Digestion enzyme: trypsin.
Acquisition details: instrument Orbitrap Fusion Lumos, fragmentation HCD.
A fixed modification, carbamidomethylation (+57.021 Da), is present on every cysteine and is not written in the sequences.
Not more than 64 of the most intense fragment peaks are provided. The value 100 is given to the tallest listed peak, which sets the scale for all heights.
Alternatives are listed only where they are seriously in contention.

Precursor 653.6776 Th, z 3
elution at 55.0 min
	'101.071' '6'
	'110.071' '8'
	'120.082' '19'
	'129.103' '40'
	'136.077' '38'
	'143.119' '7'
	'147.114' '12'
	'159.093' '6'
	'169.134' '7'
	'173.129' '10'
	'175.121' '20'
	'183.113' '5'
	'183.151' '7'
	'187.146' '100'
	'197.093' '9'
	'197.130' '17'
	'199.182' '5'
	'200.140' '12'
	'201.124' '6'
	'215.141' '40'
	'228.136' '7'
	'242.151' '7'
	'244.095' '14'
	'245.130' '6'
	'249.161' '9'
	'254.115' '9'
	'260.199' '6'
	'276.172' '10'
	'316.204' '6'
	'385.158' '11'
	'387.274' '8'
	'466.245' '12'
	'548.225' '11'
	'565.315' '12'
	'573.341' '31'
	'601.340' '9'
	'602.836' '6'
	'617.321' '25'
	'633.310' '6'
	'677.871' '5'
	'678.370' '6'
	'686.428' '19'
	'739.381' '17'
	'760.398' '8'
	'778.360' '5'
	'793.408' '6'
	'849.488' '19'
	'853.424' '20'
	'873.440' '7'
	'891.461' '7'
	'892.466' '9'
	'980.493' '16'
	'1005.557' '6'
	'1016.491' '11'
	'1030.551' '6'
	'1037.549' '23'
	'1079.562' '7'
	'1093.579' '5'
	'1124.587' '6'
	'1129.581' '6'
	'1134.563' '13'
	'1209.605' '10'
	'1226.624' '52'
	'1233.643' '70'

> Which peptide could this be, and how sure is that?
  TLENFKPLYNSSVYQR (confidence 99%)

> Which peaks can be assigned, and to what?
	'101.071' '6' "immonium Q"
	'110.071' '8' "none"
	'120.082' '19' "immonium F"
	'129.103' '40' "none"
	'136.077' '38' "immonium Y"
	'143.119' '7' "none"
	'147.114' '12' "none"
	'159.093' '6' "none"
	'169.134' '7' "none"
	'173.129' '10' "none"
	'175.121' '20' "y1"
	'183.113' '5' "none"
	'183.151' '7' "none"
	'187.146' '100' "a2"
	'197.093' '9' "none"
	'197.130' '17' "b2-18"
	'199.182' '5' "none"
	'200.140' '12' "none"
	'201.124' '6' "none"
	'215.141' '40' "b2"
	'228.136' '7' "none"
	'242.151' '7' "none"
	'244.095' '14' "int. EN"
	'245.130' '6' "none"
	'249.161' '9' "none"
	'254.115' '9' "none"
	'260.199' '6' "none"
	'276.172' '10' "int. FK"
	'316.204' '6' "none"
	'385.158' '11' "none"
	'387.274' '8' "none"
	'466.245' '12' "y3"
	'548.225' '11' "none"
	'565.315' '12' "y4"
	'573.341' '31' "none"
	'601.340' '9' "none"
	'602.836' '6' "none"
	'617.321' '25' "none"
	'633.310' '6' "none"
	'677.871' '5' "y11^2"
	'678.370' '6' "y11^2 13C"
	'686.428' '19' "none"
	'739.381' '17' "y6"
	'760.398' '8' "none"
	'778.360' '5' "none"
	'793.408' '6' "none"
	'849.488' '19' "none"
	'853.424' '20' "y7"
	'873.440' '7' "none"
	'891.461' '7' "none"
	'892.466' '9' "none"
	'980.493' '16' "none"
	'1005.557' '6' "none"
	'1016.491' '11' "y8"
	'1030.551' '6' "none"
	'1037.549' '23' "none"
	'1079.562' '7' "none"
	'1093.579' '5' "none"
	'1124.587' '6' "none"
	'1129.581' '6' "y9"
	'1134.563' '13' "none"
	'1209.605' '10' "y10-17"
	'1226.624' '52' "y10"
	'1233.643' '70' "none"